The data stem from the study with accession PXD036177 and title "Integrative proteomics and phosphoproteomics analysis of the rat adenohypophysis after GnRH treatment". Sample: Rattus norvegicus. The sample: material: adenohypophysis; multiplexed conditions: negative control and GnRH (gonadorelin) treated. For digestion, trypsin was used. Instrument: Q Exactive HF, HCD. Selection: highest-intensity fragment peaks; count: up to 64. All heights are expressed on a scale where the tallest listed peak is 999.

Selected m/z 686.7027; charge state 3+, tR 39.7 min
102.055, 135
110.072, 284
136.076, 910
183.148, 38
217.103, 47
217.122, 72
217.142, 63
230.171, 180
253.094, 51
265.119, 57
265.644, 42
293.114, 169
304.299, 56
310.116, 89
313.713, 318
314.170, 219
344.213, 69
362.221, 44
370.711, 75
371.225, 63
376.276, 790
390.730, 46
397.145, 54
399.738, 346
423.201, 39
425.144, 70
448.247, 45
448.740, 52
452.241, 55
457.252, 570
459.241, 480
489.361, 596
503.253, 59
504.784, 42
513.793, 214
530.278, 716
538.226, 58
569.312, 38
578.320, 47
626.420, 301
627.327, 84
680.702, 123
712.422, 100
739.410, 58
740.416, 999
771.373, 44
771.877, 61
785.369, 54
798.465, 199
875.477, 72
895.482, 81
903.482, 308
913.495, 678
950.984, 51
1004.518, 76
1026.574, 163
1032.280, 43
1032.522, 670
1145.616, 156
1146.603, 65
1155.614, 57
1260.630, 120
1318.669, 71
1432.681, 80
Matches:
1. [+229.1629]-NDAPLYEIN[+0.9840]GDHLK[+229.1629], probability 99%
Modified residues: a TMT 6/10/11-plex tag on the N-terminus, deamidation on N9 and a TMT 6/10/11-plex tag on K14
Chemical formula: C86[13C]8H146N20[15N]2O29
Monoisotopic mass: 2057.0835 Da
Error: +1.3 ppm
Matched intensity: 90%
Bond coverage: 13 of 13
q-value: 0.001
Taxon: Rattus norvegicus
Measured neutral mass: 2057.086 Da
Identified fragments:
376.276  y1
489.361  y2
626.420  y3
313.713  y3(2+)
371.225  y4(2+)
798.465  y5
399.738  y5(2+)
913.495  y6
457.252  y6(2+)
1026.574  y7
513.793  y7(2+)
1155.614  y8
578.320  y8(2+)
344.213  b1
459.241  b2
530.278  b3
627.327  b4
740.416  b5
903.482  b6
1032.522  b7
1145.616  b8
1260.630  b9
1432.681  b11
785.369  b12(2+)
362.221  y4-18(2+)
390.730  y5-18(2+)
895.482  y6-18
448.247  y6-18(2+)
448.740  y6-17(2+)
504.784  y7-18(2+)
569.312  y8-18(2+)
712.422  a5
875.477  a6
680.702  parent-18(3+)
253.094  int DH
265.119  int YE-28
293.114  int YE
310.116  int GDH
423.201  int GDHL
425.144  int N[+0.9840]GDH
503.253  int PLYE
102.055  immonium E
110.072  immonium H
136.076  immonium Y
230.171  cleaved tag